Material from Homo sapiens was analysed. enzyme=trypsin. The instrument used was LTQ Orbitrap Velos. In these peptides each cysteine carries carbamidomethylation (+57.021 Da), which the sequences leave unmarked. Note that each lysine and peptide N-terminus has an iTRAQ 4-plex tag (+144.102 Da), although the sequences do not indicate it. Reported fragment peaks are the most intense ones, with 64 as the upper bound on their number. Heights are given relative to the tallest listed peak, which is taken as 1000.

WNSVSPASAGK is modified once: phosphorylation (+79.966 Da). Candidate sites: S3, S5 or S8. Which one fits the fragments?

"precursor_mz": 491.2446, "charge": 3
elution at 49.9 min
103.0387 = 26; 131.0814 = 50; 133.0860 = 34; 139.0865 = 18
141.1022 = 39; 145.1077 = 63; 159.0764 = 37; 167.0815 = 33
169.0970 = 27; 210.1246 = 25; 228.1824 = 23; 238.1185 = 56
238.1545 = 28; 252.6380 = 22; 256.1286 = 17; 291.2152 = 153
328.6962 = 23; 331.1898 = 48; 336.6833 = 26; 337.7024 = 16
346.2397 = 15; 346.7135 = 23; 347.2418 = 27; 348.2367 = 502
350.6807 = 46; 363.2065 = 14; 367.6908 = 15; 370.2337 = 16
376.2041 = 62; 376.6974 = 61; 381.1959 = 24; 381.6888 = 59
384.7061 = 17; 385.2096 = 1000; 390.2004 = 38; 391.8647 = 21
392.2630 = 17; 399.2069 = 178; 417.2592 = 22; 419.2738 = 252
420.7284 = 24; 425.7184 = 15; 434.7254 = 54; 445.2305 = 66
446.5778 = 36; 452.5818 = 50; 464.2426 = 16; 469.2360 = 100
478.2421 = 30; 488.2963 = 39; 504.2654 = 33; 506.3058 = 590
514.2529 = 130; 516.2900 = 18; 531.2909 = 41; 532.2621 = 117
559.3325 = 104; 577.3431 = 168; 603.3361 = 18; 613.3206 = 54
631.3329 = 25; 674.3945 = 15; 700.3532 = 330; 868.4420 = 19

Localization to S5 is in line with b3 at 532.2621 and b4 at 631.3329; localization to S3 is not. Localization to S5 is in line with y6++ at 337.7024, y4 at 506.3058 and y5 at 577.3431; localization to S8 is not. The site of modification is S5; the peptide is WNSVS[Phospho]PASAGK.

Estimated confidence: very high, 99%
Annotated peaks:
y1	291.2152
y2	348.2367
y3	419.2738
y4	506.3058
y5	577.3431
y6	674.3945
y6++	337.7024
y9++	514.2529
b1	331.1898
b2	445.2305
b3	532.2621
b4	631.3329
y4-H2O	488.2963
y5-H2O	559.3325
y6-H2O++	328.6962
b4-H2O	613.3206
b5-H3PO4	700.3532
b7-H3PO4	868.4420
a3	504.2654
a4	603.3361
int(AS-CO)	131.0814
int(PA-CO)	141.1022
int(AS)	159.0764
int(PA)	169.0970
int(PAS-H2O)	238.1185
int(PAS)	256.1286
intact tag	145.1077